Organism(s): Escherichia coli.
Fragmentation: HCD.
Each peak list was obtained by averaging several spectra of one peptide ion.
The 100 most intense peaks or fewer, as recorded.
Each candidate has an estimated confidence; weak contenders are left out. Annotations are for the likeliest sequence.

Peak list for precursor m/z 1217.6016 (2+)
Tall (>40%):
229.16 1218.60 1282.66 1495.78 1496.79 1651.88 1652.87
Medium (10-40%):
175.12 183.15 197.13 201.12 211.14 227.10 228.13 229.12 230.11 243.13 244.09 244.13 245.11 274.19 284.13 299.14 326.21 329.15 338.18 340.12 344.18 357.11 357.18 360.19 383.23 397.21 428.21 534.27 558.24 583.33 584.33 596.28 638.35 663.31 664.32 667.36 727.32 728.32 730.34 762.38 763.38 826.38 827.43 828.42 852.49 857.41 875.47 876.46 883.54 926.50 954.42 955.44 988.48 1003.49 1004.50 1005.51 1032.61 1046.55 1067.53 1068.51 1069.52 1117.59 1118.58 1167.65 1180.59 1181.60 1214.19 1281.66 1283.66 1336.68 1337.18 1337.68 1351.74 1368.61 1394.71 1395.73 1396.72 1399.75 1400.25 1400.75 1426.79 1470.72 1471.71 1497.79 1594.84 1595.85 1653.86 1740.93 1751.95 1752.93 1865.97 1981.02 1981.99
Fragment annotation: y1 at 175.12, y2 at 338.18, y4 at 596.28, y5 at 727.32, y6 at 826.38, y7 at 954.42, y8 at 1067.53, y9 at 1180.59, y10 at 1281.66, y11 at 1394.71, y12 at 1495.78, y13 at 1594.84, y14 at 1651.88, y16 at 1865.97, a2 at 299.14, y5 isotope at 728.32, y7 isotope at 955.44, y8 isotope at 1068.51, y8 2nd isotope at 1069.52, y9 isotope at 1181.60, y10 isotope at 1282.66, y10 2nd isotope at 1283.66, y11 isotope at 1395.73, y11 2nd isotope at 1396.72, y13 isotope at 1595.85, y14 isotope at 1652.87, y14 2nd isotope at 1653.86
Matches:
  YYQNN(+0.98)VGVTITLLQVMEEYR 75%
  YYQN(+0.98)NVGVTITLLQVMEEYR 20%